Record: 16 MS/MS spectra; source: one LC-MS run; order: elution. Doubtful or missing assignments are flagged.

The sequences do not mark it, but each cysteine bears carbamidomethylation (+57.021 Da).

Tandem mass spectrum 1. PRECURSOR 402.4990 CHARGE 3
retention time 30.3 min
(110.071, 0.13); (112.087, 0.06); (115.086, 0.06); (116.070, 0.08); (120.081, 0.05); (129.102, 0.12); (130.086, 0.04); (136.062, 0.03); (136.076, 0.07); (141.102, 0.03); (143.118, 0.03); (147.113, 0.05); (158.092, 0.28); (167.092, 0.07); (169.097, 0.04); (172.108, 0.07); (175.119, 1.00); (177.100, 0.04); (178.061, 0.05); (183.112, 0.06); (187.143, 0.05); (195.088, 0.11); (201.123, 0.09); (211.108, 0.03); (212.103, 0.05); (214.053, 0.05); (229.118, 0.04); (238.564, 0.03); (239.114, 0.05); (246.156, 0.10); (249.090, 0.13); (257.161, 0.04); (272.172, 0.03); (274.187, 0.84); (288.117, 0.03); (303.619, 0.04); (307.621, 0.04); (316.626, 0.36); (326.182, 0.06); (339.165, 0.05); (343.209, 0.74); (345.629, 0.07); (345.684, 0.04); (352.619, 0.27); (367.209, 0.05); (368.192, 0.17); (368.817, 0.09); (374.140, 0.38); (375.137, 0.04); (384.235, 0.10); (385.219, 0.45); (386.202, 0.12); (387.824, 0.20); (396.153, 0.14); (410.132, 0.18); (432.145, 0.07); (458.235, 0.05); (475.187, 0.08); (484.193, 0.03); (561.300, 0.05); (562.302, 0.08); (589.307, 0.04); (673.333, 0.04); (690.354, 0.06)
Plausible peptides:
1. THENIDDPAR with a calcium ion in place of two protons (+37.947 Da) (unlocalised) | 0.90
Neutral mass: 1204.475 Da
Ion assignments: {"imm H": 110.07, "imm R-17": 112.09, "y1-17": 158.09, "y3^2": 172.11, "y1": 175.12, "b2": 239.11, "y2": 246.16, "y3-17": 326.18, "y3": 343.21, "y9^3": 368.82, "b7^2": 432.15, "y4": 458.24, "y8-18^2": 475.19, "y8^2": 484.19}

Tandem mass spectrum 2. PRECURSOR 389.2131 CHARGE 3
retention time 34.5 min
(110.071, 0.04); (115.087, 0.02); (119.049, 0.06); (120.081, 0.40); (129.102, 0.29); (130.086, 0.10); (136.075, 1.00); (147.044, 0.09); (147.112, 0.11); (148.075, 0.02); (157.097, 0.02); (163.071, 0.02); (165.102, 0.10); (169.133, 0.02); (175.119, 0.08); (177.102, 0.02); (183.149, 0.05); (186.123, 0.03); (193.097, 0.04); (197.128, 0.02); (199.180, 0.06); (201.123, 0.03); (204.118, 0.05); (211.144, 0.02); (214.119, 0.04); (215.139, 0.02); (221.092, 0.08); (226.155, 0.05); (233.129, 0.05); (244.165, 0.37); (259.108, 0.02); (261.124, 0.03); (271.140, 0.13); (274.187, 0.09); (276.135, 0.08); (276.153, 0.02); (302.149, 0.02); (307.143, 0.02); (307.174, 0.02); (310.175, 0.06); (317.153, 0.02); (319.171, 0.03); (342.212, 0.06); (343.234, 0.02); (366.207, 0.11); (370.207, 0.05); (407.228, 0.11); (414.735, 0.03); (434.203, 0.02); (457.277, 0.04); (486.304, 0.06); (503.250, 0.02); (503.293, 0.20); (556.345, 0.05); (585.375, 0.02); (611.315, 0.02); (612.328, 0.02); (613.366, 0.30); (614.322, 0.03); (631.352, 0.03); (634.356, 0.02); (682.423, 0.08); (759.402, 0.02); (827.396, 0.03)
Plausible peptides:
1. PLKESGFPYK | 0.85
Modified residues: none; Mass error: -0.4 ppm; Neutral mass: 1164.617 Da
Ion assignments: {"imm F": 120.08, "y1-18": 129.10, "y1-17": 130.09, "imm Y": 136.08, "y1": 147.11, "a2": 183.15, "y3^2": 204.12, "b2": 211.14, "GFP internal": 302.15, "y2": 310.18, "y3": 407.23, "y5": 611.32, "b6": 612.33, "b7": 759.40, "y7": 827.40}

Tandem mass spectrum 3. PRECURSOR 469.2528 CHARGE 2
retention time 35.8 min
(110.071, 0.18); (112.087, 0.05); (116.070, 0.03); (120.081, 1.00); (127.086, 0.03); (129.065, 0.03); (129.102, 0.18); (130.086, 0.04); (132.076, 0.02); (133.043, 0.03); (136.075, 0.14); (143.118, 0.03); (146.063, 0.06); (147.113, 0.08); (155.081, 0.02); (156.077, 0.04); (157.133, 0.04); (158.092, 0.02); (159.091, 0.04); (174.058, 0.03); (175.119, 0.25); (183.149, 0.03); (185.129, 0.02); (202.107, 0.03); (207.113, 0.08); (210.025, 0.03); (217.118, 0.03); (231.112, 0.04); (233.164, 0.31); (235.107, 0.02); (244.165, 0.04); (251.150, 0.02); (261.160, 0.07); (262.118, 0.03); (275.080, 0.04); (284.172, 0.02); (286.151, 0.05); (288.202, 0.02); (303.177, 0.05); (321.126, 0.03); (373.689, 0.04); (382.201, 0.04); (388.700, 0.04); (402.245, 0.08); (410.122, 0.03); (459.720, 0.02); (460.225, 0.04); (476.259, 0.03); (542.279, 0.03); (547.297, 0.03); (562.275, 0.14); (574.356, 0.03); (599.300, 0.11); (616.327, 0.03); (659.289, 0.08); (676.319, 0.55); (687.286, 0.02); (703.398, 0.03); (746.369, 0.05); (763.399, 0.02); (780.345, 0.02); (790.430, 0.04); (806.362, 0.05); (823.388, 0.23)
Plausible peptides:
1. FSEKLADK | 0.60
Neutral mass: 936.491 Da
Ion assignments: {"imm F": 120.08, "y1-18": 129.10, "y1-17": 130.09, "y1": 147.11, "a2": 207.11, "b2": 235.11, "y5": 574.36, "y6": 703.40, "y7": 790.43}

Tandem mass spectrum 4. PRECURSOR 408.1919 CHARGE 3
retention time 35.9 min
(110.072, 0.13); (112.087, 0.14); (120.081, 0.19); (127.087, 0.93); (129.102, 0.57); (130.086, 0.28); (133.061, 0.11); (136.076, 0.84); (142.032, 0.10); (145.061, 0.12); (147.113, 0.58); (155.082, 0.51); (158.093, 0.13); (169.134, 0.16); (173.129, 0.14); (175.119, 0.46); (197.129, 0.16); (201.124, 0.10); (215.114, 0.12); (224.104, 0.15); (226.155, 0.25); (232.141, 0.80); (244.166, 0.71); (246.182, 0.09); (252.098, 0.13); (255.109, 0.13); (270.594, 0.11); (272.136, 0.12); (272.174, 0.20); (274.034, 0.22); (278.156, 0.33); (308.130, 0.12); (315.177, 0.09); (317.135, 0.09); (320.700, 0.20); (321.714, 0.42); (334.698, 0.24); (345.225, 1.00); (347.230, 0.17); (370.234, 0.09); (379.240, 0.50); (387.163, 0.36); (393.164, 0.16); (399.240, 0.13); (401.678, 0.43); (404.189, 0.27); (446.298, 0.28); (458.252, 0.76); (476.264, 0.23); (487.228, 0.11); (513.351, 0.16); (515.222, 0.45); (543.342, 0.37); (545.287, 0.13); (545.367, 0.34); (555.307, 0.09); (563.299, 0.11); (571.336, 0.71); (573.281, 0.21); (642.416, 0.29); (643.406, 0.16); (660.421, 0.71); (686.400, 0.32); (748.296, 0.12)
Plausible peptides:
1. DRDQYS[Dehydrated]MIGR | 0.85
Modified residues: dehydration on S6; Mass error: -1.8 ppm; Neutral mass: 1221.554 Da
Ion assignments: {"imm R-17": 112.09, "imm Y": 136.08, "y1-17": 158.09, "y1": 175.12, "y2-17": 215.11, "y2": 232.14, "b2-17": 255.11, "b2": 272.14, "y3": 345.23, "b3": 387.16, "y4-18": 458.25, "y4": 476.26, "a4": 487.23, "b4": 515.22, "y5": 545.29}

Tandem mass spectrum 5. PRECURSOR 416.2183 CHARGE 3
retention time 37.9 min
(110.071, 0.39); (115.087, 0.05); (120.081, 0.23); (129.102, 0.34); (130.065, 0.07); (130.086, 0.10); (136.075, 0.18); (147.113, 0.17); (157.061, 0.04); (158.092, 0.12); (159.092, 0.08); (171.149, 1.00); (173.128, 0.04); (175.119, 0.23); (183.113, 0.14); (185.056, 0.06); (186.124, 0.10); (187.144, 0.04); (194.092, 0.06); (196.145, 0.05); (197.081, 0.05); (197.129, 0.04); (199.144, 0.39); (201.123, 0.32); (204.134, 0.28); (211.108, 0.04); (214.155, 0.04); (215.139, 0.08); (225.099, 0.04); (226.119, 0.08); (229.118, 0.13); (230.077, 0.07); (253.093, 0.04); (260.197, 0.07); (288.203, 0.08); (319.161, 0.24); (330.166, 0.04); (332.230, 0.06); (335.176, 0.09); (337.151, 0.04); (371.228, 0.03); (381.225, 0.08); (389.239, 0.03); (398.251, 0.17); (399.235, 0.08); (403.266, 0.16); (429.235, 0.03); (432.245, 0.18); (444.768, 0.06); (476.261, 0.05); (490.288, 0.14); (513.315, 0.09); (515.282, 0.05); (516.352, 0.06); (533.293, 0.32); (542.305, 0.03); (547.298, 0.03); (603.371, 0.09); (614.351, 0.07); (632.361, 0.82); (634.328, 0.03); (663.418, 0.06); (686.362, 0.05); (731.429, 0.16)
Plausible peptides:
1. NN[Deamidated]EPQFLAGKK | 0.60
2. N[Deamidated]NEPQFLAGKK | 0.30
Neutral mass: 1245.633 Da
Ion assignments for the first candidate: {"imm F": 120.08, "y1-18": 129.10, "y1-17": 130.09, "y1": 147.11, "b2": 230.08, "y3": 332.23, "y4": 403.27, "y8^2": 444.77, "y5": 516.35, "y6": 663.42}

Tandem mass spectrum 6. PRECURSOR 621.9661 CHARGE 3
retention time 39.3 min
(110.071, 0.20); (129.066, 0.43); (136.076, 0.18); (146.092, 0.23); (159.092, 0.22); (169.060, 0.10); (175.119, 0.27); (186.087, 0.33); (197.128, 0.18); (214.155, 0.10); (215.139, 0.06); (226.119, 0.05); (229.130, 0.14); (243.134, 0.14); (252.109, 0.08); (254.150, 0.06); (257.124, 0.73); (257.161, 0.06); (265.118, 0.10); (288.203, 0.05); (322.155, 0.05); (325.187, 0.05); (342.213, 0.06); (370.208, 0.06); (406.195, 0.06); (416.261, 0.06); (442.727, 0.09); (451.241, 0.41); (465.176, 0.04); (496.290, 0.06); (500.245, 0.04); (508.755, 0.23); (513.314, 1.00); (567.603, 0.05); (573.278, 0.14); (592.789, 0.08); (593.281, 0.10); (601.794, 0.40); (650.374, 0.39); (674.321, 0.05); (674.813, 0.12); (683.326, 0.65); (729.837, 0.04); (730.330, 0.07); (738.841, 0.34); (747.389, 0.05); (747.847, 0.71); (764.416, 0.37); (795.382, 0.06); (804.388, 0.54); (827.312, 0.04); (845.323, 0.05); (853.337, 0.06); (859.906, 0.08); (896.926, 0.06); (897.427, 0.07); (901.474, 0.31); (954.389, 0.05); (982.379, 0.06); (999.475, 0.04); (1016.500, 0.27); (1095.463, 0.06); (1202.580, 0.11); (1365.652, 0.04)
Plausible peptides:
1. AGQIEYWDHNHPQIR | 0.99
Modified residues: none; Mass error: -2.6 ppm; Neutral mass: 1862.876 Da
Ion assignments: {"imm H": 110.07, "b2": 129.07, "imm Y": 136.08, "imm W": 159.09, "y1": 175.12, "GQ internal": 186.09, "IE-28 internal": 215.14, "PQ internal": 226.12, "a3": 229.13, "IE internal": 243.13, "HN internal": 252.11, "b3": 257.12, "y4^2": 257.16, "y2": 288.20, "a4": 342.21, "b4": 370.21, "IEY internal": 406.20, "y3": 416.26, "y7-17^2": 442.73, "y7^2": 451.24, "YWD internal": 465.18, "y4-17": 496.29, "y8-17^2": 500.25, "y8^2": 508.76, "y4": 513.31, "y9-18^2": 592.79, "y9-17^2": 593.28, "y9^2": 601.79, "y5": 650.37, "y10-18^2": 674.32, "y10-17^2": 674.81, "y10^2": 683.33, "y11-18^2": 738.84, "y6-17": 747.39, "y11^2": 747.85, "y6": 764.42, "y12-18^2": 795.38, "y12^2": 804.39, "y13-17^2": 859.91, "y14^2": 896.93, "y14^2+i": 897.43, "y7": 901.47, "y8-17": 999.48, "y8": 1016.50, "y9": 1202.58, "y10": 1365.65}

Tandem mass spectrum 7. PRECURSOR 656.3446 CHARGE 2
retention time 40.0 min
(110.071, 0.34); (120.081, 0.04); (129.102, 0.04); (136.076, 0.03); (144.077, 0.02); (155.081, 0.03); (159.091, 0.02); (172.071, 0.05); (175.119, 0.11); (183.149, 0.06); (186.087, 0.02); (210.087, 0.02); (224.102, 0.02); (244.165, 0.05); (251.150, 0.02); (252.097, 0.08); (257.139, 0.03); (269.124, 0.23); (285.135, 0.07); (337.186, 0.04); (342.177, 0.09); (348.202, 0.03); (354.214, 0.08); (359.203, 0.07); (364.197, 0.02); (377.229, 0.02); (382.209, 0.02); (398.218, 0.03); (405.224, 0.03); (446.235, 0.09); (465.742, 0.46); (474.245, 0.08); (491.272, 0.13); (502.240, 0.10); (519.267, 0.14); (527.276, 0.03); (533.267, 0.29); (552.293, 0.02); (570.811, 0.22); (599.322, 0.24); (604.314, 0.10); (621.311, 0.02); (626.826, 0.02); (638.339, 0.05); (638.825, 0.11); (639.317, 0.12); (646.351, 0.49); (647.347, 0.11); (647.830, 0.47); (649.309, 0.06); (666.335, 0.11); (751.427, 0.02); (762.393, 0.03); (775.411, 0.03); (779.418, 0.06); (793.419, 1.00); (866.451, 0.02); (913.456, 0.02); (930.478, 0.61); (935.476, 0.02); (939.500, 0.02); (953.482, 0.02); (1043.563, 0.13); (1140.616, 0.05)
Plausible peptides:
1. NGPLHFISSPSR | 0.99
Modified residues: none; Mass error: +1.2 ppm; Neutral mass: 1310.675 Da
Ion assignments: {"imm H": 110.07, "imm F": 120.08, "a2": 144.08, "GP internal": 155.08, "b2": 172.07, "y1": 175.12, "LH internal": 251.15, "b3-17": 252.10, "HF-28 internal": 257.14, "b3": 269.12, "HF internal": 285.14, "y3-17": 342.18, "PLH internal": 348.20, "a4": 354.21, "y3": 359.20, "b4-18": 364.20, "b4": 382.21, "LHF internal": 398.22, "GPLH internal": 405.22, "y4": 446.24, "y8^2": 465.74, "a5": 491.27, "b5-17": 502.24, "b5": 519.27, "y5": 533.27, "y10^2": 570.81, "y11^2": 599.32, "a6": 638.34, "y6": 646.35, "p-17^2": 647.83, "b6-17": 649.31, "b6": 666.34, "a7": 751.43, "b7-17": 762.39, "y7-18": 775.41, "b7": 779.42, "y7": 793.42, "b8": 866.45, "y8-17": 913.46, "y8": 930.48, "b9-18": 935.48, "b9": 953.48, "y9": 1043.56, "y10": 1140.62}

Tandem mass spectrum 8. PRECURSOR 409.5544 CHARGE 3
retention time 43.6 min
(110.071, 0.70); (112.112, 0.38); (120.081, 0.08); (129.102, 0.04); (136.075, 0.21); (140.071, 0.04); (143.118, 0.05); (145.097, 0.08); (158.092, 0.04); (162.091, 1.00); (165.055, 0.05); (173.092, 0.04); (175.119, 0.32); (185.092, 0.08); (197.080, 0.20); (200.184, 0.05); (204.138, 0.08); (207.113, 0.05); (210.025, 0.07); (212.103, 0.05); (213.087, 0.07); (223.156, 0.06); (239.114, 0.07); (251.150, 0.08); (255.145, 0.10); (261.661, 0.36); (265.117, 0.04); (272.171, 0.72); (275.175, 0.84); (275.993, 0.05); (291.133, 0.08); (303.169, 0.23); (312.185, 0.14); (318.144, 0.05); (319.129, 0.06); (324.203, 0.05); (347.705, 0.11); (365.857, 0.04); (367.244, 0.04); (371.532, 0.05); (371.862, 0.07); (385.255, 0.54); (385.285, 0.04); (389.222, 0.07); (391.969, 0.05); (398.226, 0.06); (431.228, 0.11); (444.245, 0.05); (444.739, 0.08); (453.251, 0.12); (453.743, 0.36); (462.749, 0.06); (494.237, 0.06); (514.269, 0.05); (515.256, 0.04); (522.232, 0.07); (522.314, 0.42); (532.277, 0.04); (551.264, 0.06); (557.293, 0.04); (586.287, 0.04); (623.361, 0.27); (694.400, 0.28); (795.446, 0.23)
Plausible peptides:
1. [Delta:H(2)C(2)]-IYETATHLPR | 0.85
Modified residues: an acetaldehyde adduct on the N-terminus; Mass error: -3.4 ppm; Neutral mass: 1225.641 Da
Ion assignments: {"imm H": 110.07, "a1": 112.11, "imm Y": 136.08, "TA-28 internal": 145.10, "y1-17": 158.09, "TA internal": 173.09, "y1": 175.12, "HL-28 internal": 223.16, "TH internal": 239.11, "HL internal": 251.15, "y2-17": 255.15, "y4^2": 261.66, "y2": 272.17, "a2": 275.18, "b2": 303.17, "y5^2": 312.19, "y6^2": 347.71, "y3-18": 367.24, "y3": 385.26, "y7-18^2": 389.22, "y7^2": 398.23, "y8-18^2": 453.74, "y8^2": 462.75, "y4": 522.31, "b5-18": 586.29, "y5": 623.36, "y6": 694.40, "y7": 795.45}

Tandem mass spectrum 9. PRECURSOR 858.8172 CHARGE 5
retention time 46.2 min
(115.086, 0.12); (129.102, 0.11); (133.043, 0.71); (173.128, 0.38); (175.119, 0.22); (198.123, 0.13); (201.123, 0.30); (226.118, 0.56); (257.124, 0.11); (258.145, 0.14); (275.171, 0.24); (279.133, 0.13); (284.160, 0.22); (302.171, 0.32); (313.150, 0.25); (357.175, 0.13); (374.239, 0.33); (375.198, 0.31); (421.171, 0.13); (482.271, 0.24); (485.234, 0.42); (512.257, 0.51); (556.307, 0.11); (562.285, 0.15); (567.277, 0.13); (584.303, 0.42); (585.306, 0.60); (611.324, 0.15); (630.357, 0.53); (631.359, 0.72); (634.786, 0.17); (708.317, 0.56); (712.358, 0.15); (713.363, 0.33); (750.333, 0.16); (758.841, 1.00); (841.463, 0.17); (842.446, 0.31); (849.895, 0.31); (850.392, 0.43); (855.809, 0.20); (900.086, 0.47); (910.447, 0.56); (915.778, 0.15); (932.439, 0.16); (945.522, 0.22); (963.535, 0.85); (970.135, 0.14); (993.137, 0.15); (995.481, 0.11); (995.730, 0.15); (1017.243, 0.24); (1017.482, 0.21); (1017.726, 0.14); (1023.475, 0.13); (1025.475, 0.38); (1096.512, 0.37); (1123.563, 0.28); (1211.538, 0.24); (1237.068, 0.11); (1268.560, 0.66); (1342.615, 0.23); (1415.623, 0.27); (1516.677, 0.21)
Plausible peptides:
1. PQSPQQRPPLLQQCCNELHQEEPLCVCPTLK[Hex]GASK | 0.20
2. PQSPQQRPPLLQQCCNELHQEEPLCVCPTLKGASK[Hex] | 0.10
Neutral mass: 4289.050 Da
Ion assignments for the first candidate: {"y1-18": 129.10, "imm C(cam)": 133.04, "a2": 198.12, "b2": 226.12, "b3": 313.15, "NEL internal": 357.18, "y9^3": 375.20, "y8^2": 482.27, "b10-18^2": 556.31, "y9^2": 562.29, "b22^3": 900.09, "b23^3": 932.44, "y8-18": 945.52, "y8": 963.54, "b24^3": 970.14, "b25^3": 1023.48, "y9": 1123.56}

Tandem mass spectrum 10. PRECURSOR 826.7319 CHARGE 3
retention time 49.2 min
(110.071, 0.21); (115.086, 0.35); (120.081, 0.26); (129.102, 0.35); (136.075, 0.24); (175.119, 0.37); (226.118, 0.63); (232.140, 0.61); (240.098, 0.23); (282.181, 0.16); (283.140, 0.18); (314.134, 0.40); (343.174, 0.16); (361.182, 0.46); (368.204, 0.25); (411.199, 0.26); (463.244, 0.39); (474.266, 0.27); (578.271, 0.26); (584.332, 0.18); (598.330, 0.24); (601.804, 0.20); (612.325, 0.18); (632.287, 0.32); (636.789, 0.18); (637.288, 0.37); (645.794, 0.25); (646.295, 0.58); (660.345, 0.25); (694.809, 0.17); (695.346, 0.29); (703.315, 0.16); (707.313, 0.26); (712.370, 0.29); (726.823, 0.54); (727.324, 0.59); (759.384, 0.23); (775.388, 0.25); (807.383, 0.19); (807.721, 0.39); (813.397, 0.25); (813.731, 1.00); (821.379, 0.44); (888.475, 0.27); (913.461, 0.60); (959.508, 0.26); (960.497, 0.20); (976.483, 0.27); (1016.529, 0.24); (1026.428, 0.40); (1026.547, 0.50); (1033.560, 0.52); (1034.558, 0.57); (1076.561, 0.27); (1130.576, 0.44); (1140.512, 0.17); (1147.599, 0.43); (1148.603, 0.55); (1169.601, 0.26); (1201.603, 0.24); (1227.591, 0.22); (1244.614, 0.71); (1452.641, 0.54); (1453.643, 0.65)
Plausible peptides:
1. TSEAKDPIAIPTDLGFDEN[Deamidated]CKR | 0.90
Modified residues: deamidation on N19; Mass error: -0.2 ppm; Neutral mass: 2477.174 Da
Ion assignments: {"imm F": 120.08, "y1": 175.12, "PIA internal": 282.18, "PTD internal": 314.13, "y3": 463.24, "y4": 578.27, "b6": 632.29, "y5": 707.31, "y12^2": 726.82, "y12^2+i": 727.32, "b9": 913.46, "y8": 1026.43, "b10": 1026.55, "y12": 1452.64, "y12+i": 1453.64}

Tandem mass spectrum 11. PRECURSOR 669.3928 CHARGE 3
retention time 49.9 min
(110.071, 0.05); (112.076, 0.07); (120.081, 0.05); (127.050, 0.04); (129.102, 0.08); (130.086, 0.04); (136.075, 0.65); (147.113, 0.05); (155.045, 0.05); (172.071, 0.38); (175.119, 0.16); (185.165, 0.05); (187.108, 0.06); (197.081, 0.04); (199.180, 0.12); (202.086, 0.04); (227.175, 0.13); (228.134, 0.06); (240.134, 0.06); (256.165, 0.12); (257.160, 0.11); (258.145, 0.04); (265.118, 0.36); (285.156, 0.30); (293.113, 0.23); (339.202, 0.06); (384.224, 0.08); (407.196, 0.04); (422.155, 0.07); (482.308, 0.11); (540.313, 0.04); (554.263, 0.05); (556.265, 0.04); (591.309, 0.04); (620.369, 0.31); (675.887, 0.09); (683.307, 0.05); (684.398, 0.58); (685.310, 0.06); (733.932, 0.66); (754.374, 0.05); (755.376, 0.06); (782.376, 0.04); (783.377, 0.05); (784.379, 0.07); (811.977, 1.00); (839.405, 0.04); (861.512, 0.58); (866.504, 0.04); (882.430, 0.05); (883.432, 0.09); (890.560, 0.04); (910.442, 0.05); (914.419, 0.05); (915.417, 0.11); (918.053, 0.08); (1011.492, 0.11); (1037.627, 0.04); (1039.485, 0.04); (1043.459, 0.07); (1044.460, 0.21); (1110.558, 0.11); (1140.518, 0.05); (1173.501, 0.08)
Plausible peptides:
1. GNIVK[Formyl]VQGQFGVIRPPLR | 0.40
Neutral mass: 2005.157 Da
Ion assignments: {"imm F": 120.08, "b2-17": 155.05, "b2": 172.07, "y1": 175.12, "NI internal": 228.13, "VK[Formyl] internal": 256.17, "a3": 257.16, "b3": 285.16, "b4": 384.22, "y4": 482.31, "b5": 540.31, "y11^2": 620.37, "y12^2": 684.40, "y13^2": 733.93, "y14^2": 811.98, "y15^2": 861.51, "y8-17": 890.56, "y16^2": 918.05, "y9-17": 1037.63}

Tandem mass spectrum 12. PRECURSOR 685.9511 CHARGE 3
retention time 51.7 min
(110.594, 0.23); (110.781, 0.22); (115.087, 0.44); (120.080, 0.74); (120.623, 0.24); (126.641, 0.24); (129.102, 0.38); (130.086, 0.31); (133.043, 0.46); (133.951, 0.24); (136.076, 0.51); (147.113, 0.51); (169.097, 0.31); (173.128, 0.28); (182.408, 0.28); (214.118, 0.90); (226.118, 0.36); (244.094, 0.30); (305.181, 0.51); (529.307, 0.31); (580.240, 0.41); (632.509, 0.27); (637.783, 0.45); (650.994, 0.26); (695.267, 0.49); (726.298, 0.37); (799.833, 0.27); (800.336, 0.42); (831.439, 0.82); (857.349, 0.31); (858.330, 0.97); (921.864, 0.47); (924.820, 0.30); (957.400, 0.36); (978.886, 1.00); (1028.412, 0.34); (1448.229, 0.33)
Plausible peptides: unidentified
Neutral mass: 2054.831 Da

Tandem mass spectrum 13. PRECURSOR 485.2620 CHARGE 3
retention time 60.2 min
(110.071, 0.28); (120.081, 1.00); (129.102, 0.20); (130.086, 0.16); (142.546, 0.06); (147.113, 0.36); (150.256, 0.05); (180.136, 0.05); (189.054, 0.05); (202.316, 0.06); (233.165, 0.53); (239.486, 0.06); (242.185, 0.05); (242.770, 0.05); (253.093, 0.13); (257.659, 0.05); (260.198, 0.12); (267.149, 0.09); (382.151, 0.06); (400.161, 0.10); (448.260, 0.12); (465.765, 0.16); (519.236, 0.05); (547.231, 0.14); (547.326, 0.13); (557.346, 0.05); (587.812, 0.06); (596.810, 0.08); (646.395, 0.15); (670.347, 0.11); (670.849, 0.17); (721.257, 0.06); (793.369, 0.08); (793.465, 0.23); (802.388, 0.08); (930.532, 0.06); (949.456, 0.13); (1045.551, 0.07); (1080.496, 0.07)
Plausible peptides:
1. LFFDHFVVGMIK isolated at M+1 | 0.99
Modified residues: none; Neutral mass: 1452.764 Da (M+1 peak)
Ion assignments: {"imm H": 110.07, "imm F": 120.08, "y1-18": 129.10, "y1-17": 130.09, "y1": 147.11, "a2": 233.17, "y2-18": 242.19, "DH internal": 253.09, "y2": 260.20, "FDH internal": 400.16, "y4": 448.26, "y8^2": 465.77, "FFDH internal": 547.23, "y5": 547.33, "y10-18^2": 587.81, "y10^2": 596.81, "y6": 646.40, "y11^2": 670.35, "y11^2+i": 670.85, "y7": 793.47, "y8": 930.53, "y9": 1045.55}

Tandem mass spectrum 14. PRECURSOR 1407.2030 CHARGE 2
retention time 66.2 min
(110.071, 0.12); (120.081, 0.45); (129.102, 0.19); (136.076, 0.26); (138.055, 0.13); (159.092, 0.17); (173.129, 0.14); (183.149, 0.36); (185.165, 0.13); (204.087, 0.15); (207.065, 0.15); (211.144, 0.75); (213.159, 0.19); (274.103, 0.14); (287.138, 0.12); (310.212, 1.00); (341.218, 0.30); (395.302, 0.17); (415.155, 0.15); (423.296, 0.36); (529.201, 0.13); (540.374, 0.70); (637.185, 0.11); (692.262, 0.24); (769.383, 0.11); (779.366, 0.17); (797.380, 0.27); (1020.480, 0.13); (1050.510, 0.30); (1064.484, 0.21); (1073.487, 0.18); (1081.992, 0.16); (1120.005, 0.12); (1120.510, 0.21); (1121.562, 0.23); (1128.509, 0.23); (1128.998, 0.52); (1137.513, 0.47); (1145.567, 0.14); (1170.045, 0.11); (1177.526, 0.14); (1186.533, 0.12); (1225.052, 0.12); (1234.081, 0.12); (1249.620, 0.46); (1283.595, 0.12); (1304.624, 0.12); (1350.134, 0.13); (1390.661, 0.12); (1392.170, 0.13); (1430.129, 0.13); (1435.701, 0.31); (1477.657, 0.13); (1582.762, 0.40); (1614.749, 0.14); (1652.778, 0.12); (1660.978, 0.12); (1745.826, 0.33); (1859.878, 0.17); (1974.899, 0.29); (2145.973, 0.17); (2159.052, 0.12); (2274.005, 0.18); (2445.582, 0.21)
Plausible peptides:
1. TGDTIATHPGVAQWFYNDGNQPLVIV | 0.90
Modified residues: none; Mass error: +3.3 ppm; Neutral mass: 2812.391 Da
Ion assignments: {"imm H": 110.07, "imm F": 120.08, "imm Y": 136.08, "imm W": 159.09, "PL-28 internal": 183.15, "PL internal": 211.14, "y2-18": 213.16, "b3": 274.10, "PLV internal": 310.21, "DGNQ internal": 415.16, "PLVI internal": 423.30, "y5": 540.37, "a8": 769.38, "b8-18": 779.37, "b8": 797.38, "b11": 1050.51, "b20-18^2": 1064.48, "b20^2": 1073.49, "b12": 1121.56, "b21-18^2": 1128.51, "b21-17^2": 1129.00, "b21^2": 1137.51, "b22-17^2": 1177.53, "b23-17^2": 1234.08, "b13": 1249.62, "b24-17^2": 1283.60, "b14": 1435.70, "b15": 1582.76, "b16": 1745.83, "b17": 1859.88, "b18": 1974.90, "b20": 2145.97, "b21": 2274.01}

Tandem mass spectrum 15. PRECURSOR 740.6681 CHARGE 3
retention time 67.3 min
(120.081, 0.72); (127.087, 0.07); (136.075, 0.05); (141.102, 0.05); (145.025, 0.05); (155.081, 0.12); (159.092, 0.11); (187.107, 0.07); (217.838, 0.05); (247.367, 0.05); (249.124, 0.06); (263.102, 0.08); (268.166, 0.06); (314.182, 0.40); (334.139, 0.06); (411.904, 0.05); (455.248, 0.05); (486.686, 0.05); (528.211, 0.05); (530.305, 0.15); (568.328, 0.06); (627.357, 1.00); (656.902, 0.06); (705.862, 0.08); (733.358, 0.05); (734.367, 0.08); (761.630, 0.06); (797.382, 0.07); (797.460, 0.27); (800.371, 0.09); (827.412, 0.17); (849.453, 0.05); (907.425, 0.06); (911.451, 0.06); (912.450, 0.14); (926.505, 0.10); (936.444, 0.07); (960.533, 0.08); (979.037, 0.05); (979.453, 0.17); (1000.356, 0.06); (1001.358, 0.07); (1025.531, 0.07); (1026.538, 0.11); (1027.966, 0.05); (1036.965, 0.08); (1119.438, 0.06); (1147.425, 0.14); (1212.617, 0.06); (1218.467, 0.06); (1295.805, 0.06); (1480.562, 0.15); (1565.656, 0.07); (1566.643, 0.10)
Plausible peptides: unknown
Neutral mass: 2218.982 Da

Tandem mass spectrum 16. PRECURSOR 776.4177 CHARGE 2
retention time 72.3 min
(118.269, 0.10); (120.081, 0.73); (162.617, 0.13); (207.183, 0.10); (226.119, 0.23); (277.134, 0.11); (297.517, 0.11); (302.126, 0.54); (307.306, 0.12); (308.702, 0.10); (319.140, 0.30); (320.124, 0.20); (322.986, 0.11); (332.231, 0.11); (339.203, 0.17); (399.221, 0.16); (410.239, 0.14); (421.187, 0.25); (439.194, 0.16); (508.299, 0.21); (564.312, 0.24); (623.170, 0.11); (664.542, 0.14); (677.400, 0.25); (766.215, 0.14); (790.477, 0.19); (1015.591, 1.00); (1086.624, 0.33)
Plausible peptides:
1. FNGFAPQILAQAFK | 0.90
Modified residues: none; Mass error: -2.4 ppm; Neutral mass: 1550.821 Da
Ion assignments: {"imm F": 120.08, "PQ internal": 226.12, "b3": 319.14, "PQI internal": 339.20, "APQI internal": 410.24, "y9^2": 508.30, "y5": 564.31, "y6": 677.40, "y7": 790.48, "y9": 1015.59, "y10": 1086.62}

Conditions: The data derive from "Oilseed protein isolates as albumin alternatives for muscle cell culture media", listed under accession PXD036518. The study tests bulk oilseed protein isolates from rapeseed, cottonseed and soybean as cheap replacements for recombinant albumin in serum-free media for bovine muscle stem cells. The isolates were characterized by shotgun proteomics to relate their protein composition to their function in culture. Digestion was done with trypsin. The mass spectrometer used was Orbitrap Exploris 480, with HCD as the fragmentation method.